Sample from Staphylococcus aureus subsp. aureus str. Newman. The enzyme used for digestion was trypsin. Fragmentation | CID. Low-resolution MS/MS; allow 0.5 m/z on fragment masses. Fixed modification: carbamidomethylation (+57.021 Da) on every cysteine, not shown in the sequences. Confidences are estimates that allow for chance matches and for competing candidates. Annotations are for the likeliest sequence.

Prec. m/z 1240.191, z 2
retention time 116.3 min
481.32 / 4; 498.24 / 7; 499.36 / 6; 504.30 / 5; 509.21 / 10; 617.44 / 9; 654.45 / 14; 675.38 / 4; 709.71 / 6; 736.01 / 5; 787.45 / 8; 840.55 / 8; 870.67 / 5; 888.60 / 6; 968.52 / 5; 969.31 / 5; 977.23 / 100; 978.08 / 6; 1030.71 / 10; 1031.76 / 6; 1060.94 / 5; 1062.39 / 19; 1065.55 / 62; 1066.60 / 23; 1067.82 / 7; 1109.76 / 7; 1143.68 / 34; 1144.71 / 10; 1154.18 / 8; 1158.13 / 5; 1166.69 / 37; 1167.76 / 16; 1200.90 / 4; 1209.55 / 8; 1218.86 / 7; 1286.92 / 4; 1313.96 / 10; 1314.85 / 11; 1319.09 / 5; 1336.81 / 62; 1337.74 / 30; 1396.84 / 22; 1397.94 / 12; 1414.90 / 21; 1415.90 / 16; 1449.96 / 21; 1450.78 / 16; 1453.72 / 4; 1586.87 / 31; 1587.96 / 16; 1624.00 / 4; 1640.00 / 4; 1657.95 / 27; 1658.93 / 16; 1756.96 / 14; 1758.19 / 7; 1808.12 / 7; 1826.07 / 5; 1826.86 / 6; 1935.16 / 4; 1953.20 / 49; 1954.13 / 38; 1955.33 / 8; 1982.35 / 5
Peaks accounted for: y4-NH3 (481.32); y4 (498.24); y6 (654.45); y8 (840.55); y9 (968.52); y19(2+) (977.23); b11 (1030.71); b11 13C (1031.76); y21(2+) (1062.39); y10 (1065.55); y10 13C (1066.60); y22-H2O(2+) (1109.76); b12 (1143.68); b12 13C (1144.71); y23(2+) (1154.18); y11 (1166.69); y11 13C (1167.76); b13 (1200.90); b14 (1313.96); y13 (1336.81); y13 13C (1337.74); b15-H2O (1396.84); b15-H2O 13C (1397.94); b15 (1414.90); b15 13C (1415.90); y14 (1449.96); y14 13C (1450.78); y15 (1586.87); y15 13C (1587.96); y16 (1657.95); y16 13C (1658.93); y17 (1756.96); b19-H2O (1808.12); b19 (1826.07); y19-H2O (1935.16); y19 (1953.20); y19 13C (1954.13); b21 (1982.35)
Candidates, best first:
- ATAIGIPVVAHLGLTPQSVGVMGYK, probability 99%
Formula: C113H187N29O31S
Calculated mass: 2478.3669 Da
Explained intensity: 83%
Cleavages seen: 15 of 24
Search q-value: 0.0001
Protein match: 3-methyl-2-oxobutanoate hydroxymethyltransferase (panB, A6QK86)
Protein positions: 125-149
Organism: Staphylococcus aureus
Observed mass: 2478.367 Da
Order not fixed by the main ion series: A1-T2, A3-I4, G5-I6, P7-V8, S18-V19, G20-V21, M22-K25